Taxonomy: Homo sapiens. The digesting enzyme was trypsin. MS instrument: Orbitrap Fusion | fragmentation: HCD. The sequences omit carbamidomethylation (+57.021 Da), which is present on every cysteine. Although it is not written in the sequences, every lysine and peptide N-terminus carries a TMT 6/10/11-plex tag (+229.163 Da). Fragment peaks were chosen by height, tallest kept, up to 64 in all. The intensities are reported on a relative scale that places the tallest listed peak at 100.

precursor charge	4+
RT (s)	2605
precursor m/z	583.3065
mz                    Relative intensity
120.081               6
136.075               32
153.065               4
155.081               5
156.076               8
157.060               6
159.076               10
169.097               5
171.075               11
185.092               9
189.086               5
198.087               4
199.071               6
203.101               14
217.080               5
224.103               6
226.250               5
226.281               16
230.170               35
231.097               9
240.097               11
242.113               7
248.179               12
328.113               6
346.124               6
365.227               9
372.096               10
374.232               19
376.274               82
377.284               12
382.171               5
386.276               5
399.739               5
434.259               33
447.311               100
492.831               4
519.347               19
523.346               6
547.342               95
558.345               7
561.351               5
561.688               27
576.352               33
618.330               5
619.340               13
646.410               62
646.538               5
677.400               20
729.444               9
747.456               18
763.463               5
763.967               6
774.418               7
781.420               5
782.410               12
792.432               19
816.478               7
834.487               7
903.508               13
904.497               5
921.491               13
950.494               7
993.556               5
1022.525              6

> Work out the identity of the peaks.
120.081 immonium F | 159.076 internal-SA | 171.075 internal-TS-H2O | 185.092 internal-TT-H2O | 189.086 internal-TS | 199.071 internal-DT-H2O | 203.101 internal-TT | 217.080 internal-DT | 230.170 intact tag | 231.097 internal-TE | 328.113 internal-TED-H2O | 346.124 internal-TED | 376.274 y1 | 434.259 b2 | 447.311 y2 | 519.347 a3 | 547.342 b3 | 558.345 y3-H2O | 576.352 y3 | 646.410 b4 | 677.400 y4 | 729.444 b5-H2O | 747.456 b5 | 774.418 y5-H2O | 792.432 y5 | 816.478 b6-H2O | 834.487 b6 | 903.508 b7-H2O | 1022.525 y7

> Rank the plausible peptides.
* FGIVTSSAGTGTTEDTEAK	confident

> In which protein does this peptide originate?
SAP domain-containing ribonucleoprotein (SARNP, P82979), residues 181 to 199.

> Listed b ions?
b2, b3, b4, b5 and b6.

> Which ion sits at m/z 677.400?
At m/z 677.400 the ion is y4, which denotes the last 4 residues (TEAK), charge 1+.